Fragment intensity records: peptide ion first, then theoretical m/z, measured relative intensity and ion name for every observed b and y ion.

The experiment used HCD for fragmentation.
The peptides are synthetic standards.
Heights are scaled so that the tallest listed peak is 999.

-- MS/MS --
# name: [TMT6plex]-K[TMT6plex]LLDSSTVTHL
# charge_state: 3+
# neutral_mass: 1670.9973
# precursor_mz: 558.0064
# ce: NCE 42
Product m/z,Relative,assignment
132.102,50,y1
269.161,549,y2
294.218,120,b1²⁺
350.760,160,b2²⁺
370.208,110,y3
407.302,190,b3²⁺
464.815,999,b4²⁺
508.331,430,b5²⁺
551.847,819,b6²⁺
587.428,80,b1
602.371,959,b7²⁺
651.905,260,b8²⁺
702.429,100,b9²⁺
813.596,30,b3
928.623,90,b4
1015.655,30,b5
1102.687,50,b6
1203.735,30,b7

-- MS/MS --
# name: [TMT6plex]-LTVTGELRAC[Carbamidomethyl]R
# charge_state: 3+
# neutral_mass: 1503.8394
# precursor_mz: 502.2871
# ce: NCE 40
Product m/z,Relative,assignment
175.119,509,y1
281.648,40,y4²⁺
335.150,110,y2
338.190,989,y5²⁺
343.254,460,b1
402.711,20,y6²⁺
406.187,420,y3
431.222,50,y7²⁺
444.302,999,b2
481.745,70,y8²⁺
531.280,70,y9²⁺
543.370,400,b3
550.337,60,b8²⁺
562.288,10,y4
581.803,240,y10²⁺
644.418,140,b4
665.871,60,b10²⁺
675.372,410,y5
701.440,240,b5
830.482,240,b6
861.436,40,y7
943.566,30,b7
962.484,80,y8
1061.552,20,y9
1162.600,20,y10

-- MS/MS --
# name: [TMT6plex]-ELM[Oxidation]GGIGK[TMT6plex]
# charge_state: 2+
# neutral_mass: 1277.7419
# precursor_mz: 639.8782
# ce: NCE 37
Product m/z,Relative,assignment
359.213,999,b1
376.276,200,y1
433.297,599,y2
472.297,559,b2
546.381,130,y3
603.403,230,y4
619.332,100,b3
660.424,649,y5
676.354,30,b4
733.375,80,b5
807.460,80,y6
846.459,40,b6
903.481,30,b7
920.544,90,y7

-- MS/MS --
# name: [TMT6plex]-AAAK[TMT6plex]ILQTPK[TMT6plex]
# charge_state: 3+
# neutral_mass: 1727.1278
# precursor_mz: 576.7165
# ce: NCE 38
Product m/z,Relative,assignment
237.168,60,y2²⁺
301.207,180,b1
372.244,140,b2
376.276,509,y1
400.773,340,b4²⁺
457.315,480,b5²⁺
473.328,999,y2
513.857,420,b6²⁺
574.376,320,y3
577.887,609,b7²⁺
628.411,370,b8²⁺
643.434,120,y7²⁺
676.937,30,b9²⁺
678.953,90,y8²⁺
702.435,220,y4
714.471,170,y9²⁺
800.539,60,b4
815.519,170,y5
913.624,40,b5
928.603,80,y6
1026.708,30,b6
1154.766,60,b7
1255.814,30,b8

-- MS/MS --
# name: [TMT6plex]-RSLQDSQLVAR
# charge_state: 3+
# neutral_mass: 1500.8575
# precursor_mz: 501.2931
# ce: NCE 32
Product m/z,Relative,assignment
175.119,350,y1
193.639,30,b1²⁺
237.155,80,b2²⁺
246.156,100,y2
293.697,30,b3²⁺
345.224,190,y3
357.727,80,b4²⁺
386.271,10,b1
415.240,999,b5²⁺
458.309,330,y4
458.756,140,b6²⁺
522.785,739,b7²⁺
579.327,689,b8²⁺
586.367,220,y5
628.862,350,b9²⁺
664.380,190,b10²⁺
673.399,969,y6
714.446,20,b4
788.426,250,y7
829.473,40,b5
916.505,90,b6
1029.569,70,y9
1044.564,70,b7
1116.601,30,y10
1157.648,50,b8

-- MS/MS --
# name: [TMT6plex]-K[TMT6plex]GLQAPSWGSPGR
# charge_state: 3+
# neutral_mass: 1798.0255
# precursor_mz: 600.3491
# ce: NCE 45
Product m/z,Relative,assignment
175.119,500,y1
232.140,40,y2
294.218,110,b1²⁺
322.728,400,b2²⁺
329.193,370,y3
379.270,669,b3²⁺
416.225,130,y4
443.300,999,b4²⁺
473.247,370,y5
478.818,400,b5²⁺
527.345,60,b6²⁺
570.861,220,b7²⁺
587.428,170,b1
644.450,200,b2
659.326,270,y6
663.900,20,b8²⁺
692.411,30,b9²⁺
746.358,370,y7
757.534,190,b3
812.964,20,b12²⁺
843.411,659,y8
885.592,300,b4
914.448,230,y9
956.629,120,b5
1042.506,100,y10
1140.714,20,b7
1155.591,40,y11
1212.612,160,y12

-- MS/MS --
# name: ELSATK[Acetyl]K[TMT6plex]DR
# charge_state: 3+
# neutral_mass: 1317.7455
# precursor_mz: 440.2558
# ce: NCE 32
Product m/z,Relative,assignment
175.119,110,y1
243.134,20,b2
290.146,20,y2
324.206,80,y3²⁺
409.258,170,y4²⁺
459.782,529,y5²⁺
495.301,280,y6²⁺
538.817,999,y7²⁺
595.359,40,y8²⁺

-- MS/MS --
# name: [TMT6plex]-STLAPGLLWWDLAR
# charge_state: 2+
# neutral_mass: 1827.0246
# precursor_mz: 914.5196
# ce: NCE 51
Product m/z,Relative,assignment
175.119,819,y1
246.156,150,y2
317.202,719,b1
359.240,490,y3
418.250,999,b2
474.267,50,y4
480.259,20,y7²⁺
531.334,619,b3
602.371,609,b4
660.346,20,y5
699.424,30,b5
756.445,330,b6
846.426,30,y6
869.529,100,b7
959.510,10,y7
982.613,20,b8
1226.668,30,y10

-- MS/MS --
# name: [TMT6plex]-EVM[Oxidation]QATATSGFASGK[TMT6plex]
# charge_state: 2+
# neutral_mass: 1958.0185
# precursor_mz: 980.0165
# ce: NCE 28
Product m/z,Relative,assignment
359.213,959,b1
376.276,430,y1
433.297,659,y2
458.281,999,b2
520.329,829,y3
591.366,679,y4
605.317,430,b3
733.375,440,b4
738.435,250,y5
795.456,649,y6
804.412,539,b5
882.488,789,y7
905.460,689,b6
976.497,340,b7
983.536,919,y8
1054.573,490,y9
1077.545,220,b8
1155.621,500,y10
1164.577,90,b9
1226.658,290,y11
1368.667,90,b11
1439.704,100,b12
1501.752,100,y13
1600.820,60,y14

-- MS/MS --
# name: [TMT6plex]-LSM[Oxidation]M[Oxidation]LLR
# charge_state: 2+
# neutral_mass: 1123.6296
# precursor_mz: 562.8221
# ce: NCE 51
Product m/z,Relative,assignment
175.119,999,y1
288.203,100,y2
343.254,340,b1
401.287,110,y3
430.286,310,b2
577.322,80,b3